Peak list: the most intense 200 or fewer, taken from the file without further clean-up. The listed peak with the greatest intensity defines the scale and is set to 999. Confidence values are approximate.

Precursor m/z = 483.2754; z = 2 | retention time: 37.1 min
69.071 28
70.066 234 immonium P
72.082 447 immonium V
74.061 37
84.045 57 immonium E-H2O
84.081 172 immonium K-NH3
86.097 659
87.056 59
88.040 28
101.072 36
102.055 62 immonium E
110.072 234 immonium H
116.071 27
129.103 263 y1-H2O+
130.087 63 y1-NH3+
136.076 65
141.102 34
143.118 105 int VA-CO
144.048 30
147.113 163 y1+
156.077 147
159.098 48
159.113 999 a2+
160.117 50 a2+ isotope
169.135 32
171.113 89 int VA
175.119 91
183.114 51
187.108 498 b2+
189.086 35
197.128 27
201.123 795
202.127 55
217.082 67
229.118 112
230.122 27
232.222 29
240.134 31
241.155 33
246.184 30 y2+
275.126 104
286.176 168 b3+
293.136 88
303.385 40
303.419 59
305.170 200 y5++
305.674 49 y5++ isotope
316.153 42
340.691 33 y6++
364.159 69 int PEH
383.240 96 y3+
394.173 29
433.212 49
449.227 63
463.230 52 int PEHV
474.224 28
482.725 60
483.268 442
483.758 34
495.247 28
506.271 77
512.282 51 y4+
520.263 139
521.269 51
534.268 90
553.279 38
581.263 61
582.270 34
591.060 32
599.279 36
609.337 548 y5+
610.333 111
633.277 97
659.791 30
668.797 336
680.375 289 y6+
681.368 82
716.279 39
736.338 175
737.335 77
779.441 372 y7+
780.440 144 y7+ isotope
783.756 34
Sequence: SVVAPEHVK, 0.99
Modifications: none
Formula: C43H72N12O13
Calculated monoisotopic mass: 964.5342 Da
Error: +2.1 ppm
Bonds covered: 7 of 8
Taxon: Homo sapiens
Observed mass: 964.536 Da
Order taken from the database: S1-V2

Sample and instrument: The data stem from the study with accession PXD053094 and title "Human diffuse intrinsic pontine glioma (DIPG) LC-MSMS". Sample origin: Homo sapiens. The sample: material: anti-Flag immunoprecipitate from whole-cell lysate; extract: Flag affinity pull-down, SDS-PAGE gel bands. The digest was prepared with trypsin. Data were collected with HCD fragmentation on Q Exactive HF.